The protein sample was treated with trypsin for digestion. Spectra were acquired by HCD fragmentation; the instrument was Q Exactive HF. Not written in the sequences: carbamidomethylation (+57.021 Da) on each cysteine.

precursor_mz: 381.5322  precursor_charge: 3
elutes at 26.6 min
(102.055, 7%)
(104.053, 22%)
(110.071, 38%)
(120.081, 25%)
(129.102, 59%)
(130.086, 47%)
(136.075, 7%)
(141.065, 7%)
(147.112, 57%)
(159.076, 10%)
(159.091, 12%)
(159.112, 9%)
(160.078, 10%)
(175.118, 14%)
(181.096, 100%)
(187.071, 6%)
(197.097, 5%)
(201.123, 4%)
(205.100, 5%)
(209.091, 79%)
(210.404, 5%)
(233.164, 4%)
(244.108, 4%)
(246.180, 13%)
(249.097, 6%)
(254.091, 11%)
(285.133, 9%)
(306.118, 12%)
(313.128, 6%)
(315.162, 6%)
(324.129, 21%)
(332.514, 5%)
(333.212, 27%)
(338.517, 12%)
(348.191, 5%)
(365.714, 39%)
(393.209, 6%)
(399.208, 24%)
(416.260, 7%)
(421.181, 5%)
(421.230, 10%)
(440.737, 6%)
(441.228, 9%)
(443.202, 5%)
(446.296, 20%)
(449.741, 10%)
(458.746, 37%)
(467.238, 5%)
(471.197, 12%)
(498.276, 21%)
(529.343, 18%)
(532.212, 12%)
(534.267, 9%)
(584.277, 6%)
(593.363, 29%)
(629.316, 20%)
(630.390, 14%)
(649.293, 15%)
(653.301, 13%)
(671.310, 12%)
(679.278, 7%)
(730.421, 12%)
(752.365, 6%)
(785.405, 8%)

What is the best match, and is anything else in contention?
EPGEHFLSVK (99%)

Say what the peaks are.
a1 (102.06); H immonium (110.07); F immonium (120.08); y1-H2O (129.10); y1-NH3 (130.09); y1 (147.11); GE-CO internal (159.08); GE internal (187.07); LS internal (201.12); b2-H2O (209.09); y2 (246.18); HF internal (285.13); GEH-H2O internal (306.12); GEH internal (324.13); y3 (333.21); y9^3 (338.52); FLS internal (348.19); y6^2 (365.71); PGEH internal (421.18); y7-H2O^2 (421.23); y4 (446.30); y8-H2O^2 (449.74); y8^2 (458.75); GEHF internal (471.20); b5-H2O (532.21); y5 (593.36); b6-H2O (679.28); y6 (730.42)